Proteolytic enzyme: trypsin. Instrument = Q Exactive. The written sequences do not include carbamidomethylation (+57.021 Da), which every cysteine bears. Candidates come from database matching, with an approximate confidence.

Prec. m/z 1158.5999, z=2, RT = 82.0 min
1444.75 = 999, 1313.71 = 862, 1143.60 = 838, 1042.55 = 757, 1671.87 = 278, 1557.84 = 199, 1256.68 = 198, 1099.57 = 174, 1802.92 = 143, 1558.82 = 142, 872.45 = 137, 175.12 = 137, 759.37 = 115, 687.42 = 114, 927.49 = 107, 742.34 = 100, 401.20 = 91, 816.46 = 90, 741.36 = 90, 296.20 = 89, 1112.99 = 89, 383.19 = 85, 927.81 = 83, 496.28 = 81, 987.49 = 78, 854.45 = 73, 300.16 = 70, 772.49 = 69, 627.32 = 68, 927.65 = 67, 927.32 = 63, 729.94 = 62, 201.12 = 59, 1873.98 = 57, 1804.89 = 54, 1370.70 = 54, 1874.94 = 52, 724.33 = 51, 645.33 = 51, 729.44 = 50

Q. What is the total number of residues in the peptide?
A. The peptide has 21 residues.

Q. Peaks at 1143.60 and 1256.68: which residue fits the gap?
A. Taking the difference yields 113.08, in agreement with leucine or isoleucine (L/I), residue mass 113.08.

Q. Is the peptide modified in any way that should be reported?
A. The answer is no.

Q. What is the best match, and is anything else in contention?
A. LTVEAMNIMGITPEEQSALLR [very strong]

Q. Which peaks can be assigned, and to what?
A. {"y1": 175.12, "y6": 687.42, "y7": 816.46, "y9": 1042.55, "y10": 1143.60, "y11": 1256.68, "y12": 1313.71, "y13": 1444.75, "y14": 1557.84, "y15": 1671.87, "y16": 1802.92, "b6": 645.33, "b7": 759.37, "b8": 872.45, "y8-H2O": 927.49, "b3-H2O": 296.20, "b5-H2O": 496.28, "b6-H2O": 627.32, "b7-H2O": 741.36, "b7-NH3": 742.34, "b8-H2O": 854.45, "internal TV": 201.12, "internal VEA": 300.16, "internal TVEA": 401.20}

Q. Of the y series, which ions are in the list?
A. y1, y6, y7, y9, y10, y11, y12, y13, y14, y15 and y16.

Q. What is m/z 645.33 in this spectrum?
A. What appears at m/z 645.33 is b6, namely the first 6 residues (LTVEAM), charge 1+.

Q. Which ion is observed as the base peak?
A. Ion y13 is the peak at m/z 1444.75: the last 13 residues (MGITPEEQSALLR), charge 1+.

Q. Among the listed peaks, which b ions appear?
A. b6, b7 and b8.